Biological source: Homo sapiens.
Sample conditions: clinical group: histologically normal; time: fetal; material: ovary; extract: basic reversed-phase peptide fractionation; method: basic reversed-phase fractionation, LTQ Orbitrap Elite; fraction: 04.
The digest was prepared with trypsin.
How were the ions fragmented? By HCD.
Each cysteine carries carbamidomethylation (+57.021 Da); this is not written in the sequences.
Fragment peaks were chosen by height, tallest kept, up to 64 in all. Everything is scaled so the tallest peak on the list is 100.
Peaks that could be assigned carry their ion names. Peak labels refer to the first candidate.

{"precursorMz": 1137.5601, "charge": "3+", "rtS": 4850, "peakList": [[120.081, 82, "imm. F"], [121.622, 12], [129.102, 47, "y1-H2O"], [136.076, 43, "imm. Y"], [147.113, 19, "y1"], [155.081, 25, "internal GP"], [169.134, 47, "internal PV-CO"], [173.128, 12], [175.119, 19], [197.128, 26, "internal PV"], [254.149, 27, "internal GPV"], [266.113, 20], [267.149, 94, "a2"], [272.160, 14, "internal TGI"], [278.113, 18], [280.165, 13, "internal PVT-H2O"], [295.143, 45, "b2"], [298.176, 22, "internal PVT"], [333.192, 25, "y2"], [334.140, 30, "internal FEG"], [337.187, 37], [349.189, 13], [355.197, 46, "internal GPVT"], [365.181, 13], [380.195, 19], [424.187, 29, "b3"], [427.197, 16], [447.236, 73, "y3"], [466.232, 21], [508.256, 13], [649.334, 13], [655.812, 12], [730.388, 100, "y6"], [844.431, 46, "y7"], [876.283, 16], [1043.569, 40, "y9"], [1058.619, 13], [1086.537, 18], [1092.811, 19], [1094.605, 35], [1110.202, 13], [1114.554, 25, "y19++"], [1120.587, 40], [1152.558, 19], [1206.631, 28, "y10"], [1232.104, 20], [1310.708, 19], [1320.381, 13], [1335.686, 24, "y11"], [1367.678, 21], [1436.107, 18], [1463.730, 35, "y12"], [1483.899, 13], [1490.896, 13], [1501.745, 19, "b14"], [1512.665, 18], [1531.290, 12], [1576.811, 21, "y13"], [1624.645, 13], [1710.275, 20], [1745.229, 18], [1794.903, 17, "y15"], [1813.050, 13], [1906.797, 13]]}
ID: FFEGPVTGIFSGYVNSMLQEYAKNPSVNWK at M+1
Confidence: high, 85%
Other possibilities: -
Formula: C159H229N37O45S | Calculated monoisotopic mass: 3408.6489 Da | Explained intensity: 63% | Bond coverage: 15 of 29